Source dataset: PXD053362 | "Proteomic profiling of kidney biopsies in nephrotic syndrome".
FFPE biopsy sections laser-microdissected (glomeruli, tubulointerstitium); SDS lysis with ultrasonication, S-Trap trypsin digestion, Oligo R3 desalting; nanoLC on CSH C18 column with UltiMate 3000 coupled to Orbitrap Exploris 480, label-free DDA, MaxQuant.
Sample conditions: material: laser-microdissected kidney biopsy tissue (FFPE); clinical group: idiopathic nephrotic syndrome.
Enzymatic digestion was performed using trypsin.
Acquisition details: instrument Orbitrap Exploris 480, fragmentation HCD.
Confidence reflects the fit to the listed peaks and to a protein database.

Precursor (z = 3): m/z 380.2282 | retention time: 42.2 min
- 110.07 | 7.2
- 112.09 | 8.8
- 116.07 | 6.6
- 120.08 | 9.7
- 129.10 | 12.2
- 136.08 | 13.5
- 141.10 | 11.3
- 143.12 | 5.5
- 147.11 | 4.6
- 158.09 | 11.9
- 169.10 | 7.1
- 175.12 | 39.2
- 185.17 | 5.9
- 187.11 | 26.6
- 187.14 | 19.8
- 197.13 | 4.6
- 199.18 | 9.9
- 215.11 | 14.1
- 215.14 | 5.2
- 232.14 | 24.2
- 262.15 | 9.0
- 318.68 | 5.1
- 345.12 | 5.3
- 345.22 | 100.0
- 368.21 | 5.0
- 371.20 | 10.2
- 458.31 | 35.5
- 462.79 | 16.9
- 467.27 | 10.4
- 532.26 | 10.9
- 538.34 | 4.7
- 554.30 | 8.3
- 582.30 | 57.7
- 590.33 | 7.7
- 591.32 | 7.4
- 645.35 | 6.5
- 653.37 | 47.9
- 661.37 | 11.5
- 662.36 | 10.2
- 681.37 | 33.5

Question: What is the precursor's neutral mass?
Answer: 1137.663 Da, i.e. (m/z − 1.00728) × 3.

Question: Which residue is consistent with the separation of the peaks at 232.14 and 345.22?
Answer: The interval measures 113.08 and matches leucine or isoleucine (L/I), residue mass 113.08.

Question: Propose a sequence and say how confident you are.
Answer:
  DVRPNVILGR (secure)

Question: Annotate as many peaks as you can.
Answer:
| m/z | ion |
|---|---|
| 112.09 | R-NH3 immonium |
| 158.09 | y1-NH3 |
| 175.12 | y1 |
| 187.11 | a2 |
| 215.11 | y2-NH3 |
| 232.14 | y2 |
| 345.22 | y3 |
| 371.20 | b3 |
| 458.31 | y4 |
| 462.79 | y8^2+ |
| 467.27 | internal VRPN |
| 554.30 | a5 |
| 582.30 | b5 |
| 653.37 | a6 |
| 681.37 | b6 |

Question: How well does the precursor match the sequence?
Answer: The expected m/z is 380.2279, making the error +0.8 ppm.